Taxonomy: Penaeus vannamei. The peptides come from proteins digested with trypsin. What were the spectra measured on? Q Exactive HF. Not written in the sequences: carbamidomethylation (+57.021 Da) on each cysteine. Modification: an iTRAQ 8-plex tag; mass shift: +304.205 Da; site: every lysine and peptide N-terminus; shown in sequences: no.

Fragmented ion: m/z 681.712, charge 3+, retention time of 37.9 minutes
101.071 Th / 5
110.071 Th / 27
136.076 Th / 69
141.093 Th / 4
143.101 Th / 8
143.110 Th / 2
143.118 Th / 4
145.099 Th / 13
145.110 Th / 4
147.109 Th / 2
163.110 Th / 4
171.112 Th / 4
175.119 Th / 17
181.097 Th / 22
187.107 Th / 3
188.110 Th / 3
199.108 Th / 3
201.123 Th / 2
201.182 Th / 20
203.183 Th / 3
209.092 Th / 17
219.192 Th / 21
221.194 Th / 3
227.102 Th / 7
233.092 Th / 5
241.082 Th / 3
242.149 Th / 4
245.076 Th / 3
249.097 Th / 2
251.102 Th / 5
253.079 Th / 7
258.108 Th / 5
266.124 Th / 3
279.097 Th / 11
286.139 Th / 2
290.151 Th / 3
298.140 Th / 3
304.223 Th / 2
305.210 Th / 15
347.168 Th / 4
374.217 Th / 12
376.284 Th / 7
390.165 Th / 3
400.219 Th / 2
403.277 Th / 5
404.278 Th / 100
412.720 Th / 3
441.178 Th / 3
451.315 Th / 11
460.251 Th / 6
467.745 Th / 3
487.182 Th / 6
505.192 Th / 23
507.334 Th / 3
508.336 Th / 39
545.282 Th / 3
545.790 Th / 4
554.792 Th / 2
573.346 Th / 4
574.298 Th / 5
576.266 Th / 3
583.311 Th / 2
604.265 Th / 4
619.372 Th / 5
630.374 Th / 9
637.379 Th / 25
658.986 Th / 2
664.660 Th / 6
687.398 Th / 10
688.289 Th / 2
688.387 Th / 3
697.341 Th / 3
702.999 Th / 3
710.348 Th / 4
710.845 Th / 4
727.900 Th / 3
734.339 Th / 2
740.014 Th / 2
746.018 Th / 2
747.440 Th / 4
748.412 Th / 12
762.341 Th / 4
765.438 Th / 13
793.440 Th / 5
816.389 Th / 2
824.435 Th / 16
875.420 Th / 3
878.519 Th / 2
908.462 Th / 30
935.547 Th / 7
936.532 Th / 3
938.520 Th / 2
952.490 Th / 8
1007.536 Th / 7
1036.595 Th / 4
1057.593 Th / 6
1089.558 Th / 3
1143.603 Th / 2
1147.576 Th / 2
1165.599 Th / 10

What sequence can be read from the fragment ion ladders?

The neutral mass of the precursor (m/z 681.712, 3+) is 2042.114 Da.

y series | from C-terminus | start H2O + H+ (19.018):
y1 451.315: +432.297 = K(+304.21)
y2 508.336: +57.021 = G
y3 637.379: +129.043 = E
y4 765.438: +128.059 = Q
y5 878.519: +113.081 = L/I
y6 935.547: +57.028 = G
y7 1036.595: +101.048 = T
From the end of the y ladder to the whole peptide (MH+): 1006.53 = residues not identified by this step

b-ion series, N-terminus onward, starting at 1.007 (a proton):
b1 404.278: +403.271 = V with the terminal +304.21
b3 630.374: +226.096 = maybe E + P; order not shown
b4 793.440: +163.066 = Y
b5 908.462: +115.022 = D
b6 1007.536: +99.074 = V
b8 1165.599: +158.063 = maybe A + S, or G + T; order not shown

So far the sequence reads V[226.096 Da]YDVTGLQEGK, with masses in place of the unread parts. Each L may be isoleucine.

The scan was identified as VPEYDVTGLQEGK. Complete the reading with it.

PE weighs 226.095, for the gap of 226.096.
Calculated mass 2042.115 Da; observed 2042.114 Da.

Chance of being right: 0.99
Marked peaks:
  101.071 imm Q
  136.076 imm Y
  143.118 int GL-28
  171.112 int GL
  199.108 int PE-28
  201.123 int VT
  209.092 int PE-18
  227.102 int PE
  242.149 int LQ
  251.102 int YD-28
  258.108 int QE
  279.097 int YD
  305.210 intact tag
  374.217 y4-18^2
  376.284 a1
  390.165 int PEY
  400.219 int TGLQ
  404.278 b1
  451.315 y1
  505.192 int PEYD
  508.336 y2
  619.372 y3-18
  630.374 b3
  637.379 y3
  748.412 y4-17
  765.438 y4
  793.440 b4
  878.519 y5
  908.462 b5
  935.547 y6
  1007.536 b6
  1036.595 y7
  1147.576 b8-18
  1165.599 b8